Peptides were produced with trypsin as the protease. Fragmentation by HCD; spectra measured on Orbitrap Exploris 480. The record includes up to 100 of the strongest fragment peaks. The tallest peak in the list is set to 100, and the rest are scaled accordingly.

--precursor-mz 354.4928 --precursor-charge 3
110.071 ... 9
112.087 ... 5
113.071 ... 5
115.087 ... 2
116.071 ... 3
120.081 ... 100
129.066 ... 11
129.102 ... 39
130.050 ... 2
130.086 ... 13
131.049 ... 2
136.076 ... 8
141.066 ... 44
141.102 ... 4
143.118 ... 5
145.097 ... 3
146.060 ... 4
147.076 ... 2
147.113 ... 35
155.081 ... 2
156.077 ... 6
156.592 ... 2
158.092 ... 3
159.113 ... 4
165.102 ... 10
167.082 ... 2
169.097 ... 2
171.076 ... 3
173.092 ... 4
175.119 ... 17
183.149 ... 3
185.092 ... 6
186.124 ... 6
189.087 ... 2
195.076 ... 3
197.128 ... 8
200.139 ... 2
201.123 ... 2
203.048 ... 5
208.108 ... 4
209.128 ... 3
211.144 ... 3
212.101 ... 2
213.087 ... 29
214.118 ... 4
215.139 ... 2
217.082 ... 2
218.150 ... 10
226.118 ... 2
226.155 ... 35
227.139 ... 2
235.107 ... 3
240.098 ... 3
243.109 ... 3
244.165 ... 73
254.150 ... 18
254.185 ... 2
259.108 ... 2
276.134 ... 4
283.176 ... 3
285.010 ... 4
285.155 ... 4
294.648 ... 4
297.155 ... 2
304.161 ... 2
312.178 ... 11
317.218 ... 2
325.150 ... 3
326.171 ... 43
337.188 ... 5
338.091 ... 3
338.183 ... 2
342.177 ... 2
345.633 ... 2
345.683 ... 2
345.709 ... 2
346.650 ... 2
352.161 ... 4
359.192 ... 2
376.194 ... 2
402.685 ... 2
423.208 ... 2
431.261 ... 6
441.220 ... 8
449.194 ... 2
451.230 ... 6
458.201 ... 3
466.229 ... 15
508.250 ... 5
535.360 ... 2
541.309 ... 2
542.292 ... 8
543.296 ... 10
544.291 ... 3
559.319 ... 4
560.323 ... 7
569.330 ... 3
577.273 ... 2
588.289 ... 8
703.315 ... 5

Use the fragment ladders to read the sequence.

Precursor m/z 354.4928, charge 3+, neutral mass 1060.457 Da.

y ions in order from the C-terminus, measured from water plus a proton (19.018):
y1 175.119: +156.101 = R
y2 312.178: +137.059 = H
y3 441.220: +129.042 = E
y4 588.289: +147.069 = F
y5 703.315: +115.026 = D
Subtract the last y ion from the whole peptide (MH+): 358.15 = residues not identified by this step

These singly charged ions give only part of the sequence: [358.15 Da]DFEHR.

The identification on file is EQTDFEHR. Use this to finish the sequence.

EQT weighs 358.149, for the gap of 358.15.
Its calculated mass is 1060.457 Da, and the precursor gives 1060.457.

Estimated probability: 0.99
Identified fragments: 110.07 -> Imm-H | 112.09 -> Imm-R-NH3 | 120.08 -> Imm-F | 156.59 -> y(2)++ | 158.09 -> y(1)-NH3 | 175.12 -> y(1) | 240.10 -> b(2)-H2O | 294.65 -> y(4)++ | 312.18 -> y(2) | 352.16 -> y(5)++ | 402.69 -> y(6)++ | 423.21 -> y(3)-H2O | 441.22 -> y(3) | 458.20 -> y(7)-NH3++ | 588.29 -> y(4) | 703.32 -> y(5)